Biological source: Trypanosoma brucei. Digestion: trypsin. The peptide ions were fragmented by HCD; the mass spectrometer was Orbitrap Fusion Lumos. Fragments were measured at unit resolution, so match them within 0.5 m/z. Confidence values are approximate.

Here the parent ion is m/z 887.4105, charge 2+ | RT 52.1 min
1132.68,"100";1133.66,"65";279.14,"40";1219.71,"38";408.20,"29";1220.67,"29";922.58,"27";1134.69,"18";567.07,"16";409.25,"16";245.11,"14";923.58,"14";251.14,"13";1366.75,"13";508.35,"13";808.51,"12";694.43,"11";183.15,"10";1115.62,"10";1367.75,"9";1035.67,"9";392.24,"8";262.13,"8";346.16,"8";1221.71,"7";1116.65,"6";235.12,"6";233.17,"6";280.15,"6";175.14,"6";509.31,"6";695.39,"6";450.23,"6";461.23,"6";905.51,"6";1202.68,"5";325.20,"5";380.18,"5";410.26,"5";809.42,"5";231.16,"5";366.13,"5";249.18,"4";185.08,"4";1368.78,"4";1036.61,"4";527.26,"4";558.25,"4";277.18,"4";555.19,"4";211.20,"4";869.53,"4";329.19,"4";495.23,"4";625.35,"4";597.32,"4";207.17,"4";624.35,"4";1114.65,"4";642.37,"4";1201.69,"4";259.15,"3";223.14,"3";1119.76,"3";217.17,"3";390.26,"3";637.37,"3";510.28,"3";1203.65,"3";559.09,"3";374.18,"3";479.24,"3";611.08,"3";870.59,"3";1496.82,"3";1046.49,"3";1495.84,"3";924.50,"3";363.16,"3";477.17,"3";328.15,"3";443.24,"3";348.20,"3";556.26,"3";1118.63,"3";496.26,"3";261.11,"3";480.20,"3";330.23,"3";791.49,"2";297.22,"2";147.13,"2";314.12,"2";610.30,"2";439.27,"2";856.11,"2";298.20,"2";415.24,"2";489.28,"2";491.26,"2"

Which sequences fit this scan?
YDEFSPINNGEVFSR, 99%

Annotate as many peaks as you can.
175.14 -> y1 +R, 409.25 -> y3 +FS, 508.35 -> y4 +V, 637.37 -> y5 +E, 694.43 -> y6 +G, 808.51 -> y7 +N, 922.58 -> y8 +N, 1035.67 -> y9 +I, 1132.68 -> y10 +P, 567.07 -> y10^2+, 1219.71 -> y11 +S, 1366.75 -> y12 +F, 279.14 -> b2 +YD, 408.20 -> b3 +E, 555.19 -> b4 +F, 642.37 -> b5 +S, 245.11 -> y2-NH3, 392.24 -> y3-NH3, 791.49 -> y7-NH3, 905.51 -> y8-NH3, 1114.65 -> y10-H2O, 1115.62 -> y10-NH3, 1201.69 -> y11-H2O, 1202.68 -> y11-NH3, 261.11 -> b2-H2O, 390.26 -> b3-H2O, 624.35 -> b5-H2O, 251.14 -> a2, 380.18 -> a3, 527.26 -> a4, 410.26 -> y3 M+1, 695.39 -> y6 M+1, 809.42 -> y7 M+1, 923.58 -> y8 M+1, 1036.61 -> y9 M+1, 1116.65 -> y10-NH3 M+1, 1133.66 -> y10 M+1, 1203.65 -> y11-NH3 M+1, 1220.67 -> y11 M+1, 1367.75 -> y12 M+1

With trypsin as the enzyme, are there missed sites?
It has none.

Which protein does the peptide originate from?
Uncharacterized protein (Tb09.211.3630, Q38DE6), residues 183 to 197.

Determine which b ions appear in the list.
b2, b3, b4 and b5.

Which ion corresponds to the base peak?
m/z 1132.68 represents y10, namely the last 10 residues (PINNGEVFSR), charge 1+.